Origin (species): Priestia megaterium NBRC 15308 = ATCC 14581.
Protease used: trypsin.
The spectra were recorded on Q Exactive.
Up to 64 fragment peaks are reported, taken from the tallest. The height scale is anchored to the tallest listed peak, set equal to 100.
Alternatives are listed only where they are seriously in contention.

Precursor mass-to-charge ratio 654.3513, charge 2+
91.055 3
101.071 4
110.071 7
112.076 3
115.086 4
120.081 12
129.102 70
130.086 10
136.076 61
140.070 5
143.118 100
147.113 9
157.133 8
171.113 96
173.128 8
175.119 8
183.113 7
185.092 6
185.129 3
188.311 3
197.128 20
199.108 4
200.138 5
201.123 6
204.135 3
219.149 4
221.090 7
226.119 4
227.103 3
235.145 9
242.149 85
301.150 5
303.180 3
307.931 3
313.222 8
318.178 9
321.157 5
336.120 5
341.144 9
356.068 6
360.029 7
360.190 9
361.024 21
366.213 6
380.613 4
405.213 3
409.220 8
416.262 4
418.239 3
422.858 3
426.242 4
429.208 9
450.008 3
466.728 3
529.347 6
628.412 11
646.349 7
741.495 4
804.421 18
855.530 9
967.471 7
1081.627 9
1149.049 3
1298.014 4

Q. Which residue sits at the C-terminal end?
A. K, lysine.

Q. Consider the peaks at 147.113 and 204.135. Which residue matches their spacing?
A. gap=57.022; residue=glycine (G); residue mass=57.021

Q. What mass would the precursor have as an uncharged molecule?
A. 1306.688 Da [(m/z − 1.00728) × 2].

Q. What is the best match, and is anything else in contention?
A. GIAVYGTSLQNGK
Confidence: 99%

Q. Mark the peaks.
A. imm(Q) (101.071); y1-H2O (129.102); y1-NH3 (130.086); imm(Y) (136.076); a2 (143.118); y1 (147.113); int. IA-CO (157.133); b2 (171.113); int. SL-CO (173.128); int. SL-H2O (183.113); int. IA (185.129); int. SL (201.123); y2 (204.135); int. YG (221.090); b3 (242.149); y3-NH3 (301.150); y3 (318.178); y4-NH3 (429.208); y6 (646.349); y8 (804.421)

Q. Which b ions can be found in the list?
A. b2 and b3.

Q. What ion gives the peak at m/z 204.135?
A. m/z 204.135 is assigned as y2, that is, the last 2 residues (GK), charge 1+.

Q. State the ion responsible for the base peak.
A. m/z 143.118 is a2: the first 2 residues (GI), charge 1+, minus CO.